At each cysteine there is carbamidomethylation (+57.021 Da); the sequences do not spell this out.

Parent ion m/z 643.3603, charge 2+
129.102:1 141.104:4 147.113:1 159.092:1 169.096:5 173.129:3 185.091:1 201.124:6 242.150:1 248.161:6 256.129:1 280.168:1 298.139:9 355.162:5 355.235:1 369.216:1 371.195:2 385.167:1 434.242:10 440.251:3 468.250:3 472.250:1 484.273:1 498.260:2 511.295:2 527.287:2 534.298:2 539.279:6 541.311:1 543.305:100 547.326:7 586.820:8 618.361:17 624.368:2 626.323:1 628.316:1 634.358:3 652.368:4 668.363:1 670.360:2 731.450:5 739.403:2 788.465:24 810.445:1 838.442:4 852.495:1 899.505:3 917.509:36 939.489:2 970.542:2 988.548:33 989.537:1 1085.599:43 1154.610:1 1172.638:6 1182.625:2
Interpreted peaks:
y(10)++	543.31
y(10)	1085.60
y(8)	917.51
y(9)	988.55
y(7)	788.47
y(5)	618.36
y(3)	434.24
internal PAE	298.14
y(11)++	586.82
y(4)	547.33
y(11)	1172.64
y(2)	248.16
b(2)	201.12
internal PA	169.10
y(6)	731.45
internal PAEG	355.16
internal PA-CO	141.10
internal PAEGI	468.25
a(2)	173.13
y(8)-H2O	899.51
p-H2O++	634.36
b(5)	498.26
y(10)-H2O++	534.30
internal AEGI	371.20
y(9)-H2O	970.54
b(8)	739.40
b(3)-H2O	280.17
internal SP	185.09
internal GIA	242.15
imm(W)	159.09
internal SPA	256.13
y(11)-H2O	1154.61
y(1)	147.11
internal GIAL	355.24
b(4)	369.22
b(7)	668.36
y(1)-H2O	129.10
b(9)	852.50
What it could be:
* ISPAEGIALWTK - very strong
Chemical formula: C60H96N14O17; Mass error: -1.4 ppm; Intensity explained: 91%; Bond coverage: 11 of 11; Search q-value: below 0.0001; Neutral mass: 1284.706 Da

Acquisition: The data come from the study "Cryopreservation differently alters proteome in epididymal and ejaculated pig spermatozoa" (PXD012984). Derived from Sus scrofa domesticus. Conditions of this sample: material: spermatozoa. enzyme=trypsin. The peptides were measured on TripleTOF 5600.